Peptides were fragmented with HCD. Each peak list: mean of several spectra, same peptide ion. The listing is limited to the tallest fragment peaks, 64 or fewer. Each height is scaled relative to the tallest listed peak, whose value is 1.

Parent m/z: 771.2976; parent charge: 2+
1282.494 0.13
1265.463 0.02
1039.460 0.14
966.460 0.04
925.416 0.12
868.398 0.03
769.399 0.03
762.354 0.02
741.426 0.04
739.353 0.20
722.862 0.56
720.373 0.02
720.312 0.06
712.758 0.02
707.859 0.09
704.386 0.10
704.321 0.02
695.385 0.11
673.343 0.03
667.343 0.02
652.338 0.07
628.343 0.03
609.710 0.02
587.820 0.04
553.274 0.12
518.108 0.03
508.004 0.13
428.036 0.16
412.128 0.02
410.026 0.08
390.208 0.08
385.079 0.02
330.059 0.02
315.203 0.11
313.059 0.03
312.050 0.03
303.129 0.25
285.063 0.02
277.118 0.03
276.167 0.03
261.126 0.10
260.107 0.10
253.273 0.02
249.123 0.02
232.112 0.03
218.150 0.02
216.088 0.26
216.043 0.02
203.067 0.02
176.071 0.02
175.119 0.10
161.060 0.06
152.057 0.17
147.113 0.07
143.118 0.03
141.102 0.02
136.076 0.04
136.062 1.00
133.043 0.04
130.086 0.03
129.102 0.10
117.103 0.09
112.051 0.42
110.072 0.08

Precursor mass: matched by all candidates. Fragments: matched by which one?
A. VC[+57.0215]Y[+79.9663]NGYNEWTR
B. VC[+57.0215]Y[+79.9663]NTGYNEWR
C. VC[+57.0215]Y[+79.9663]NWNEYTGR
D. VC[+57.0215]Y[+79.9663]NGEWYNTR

VC[+57.0215]Y[+79.9663]NGEWYNTR, choice D. Matched b and y ions per candidate: 7 for A, 5 for B, 6 for C and 10 for D.

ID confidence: 99%
Assigned peaks: imm C(cam) 133.04 | imm Y 136.08 | y1 175.12 | imm Y(ph) 216.04 | a2 232.11 | b2 260.11 | y2 276.17 | y3 390.21 | y4 553.27 | y10-H2O²⁺ 712.76 | y5 739.35 | y6 868.40 | y7 925.42 | y8 1039.46 | y9-NH3 1265.46 | y9 1282.49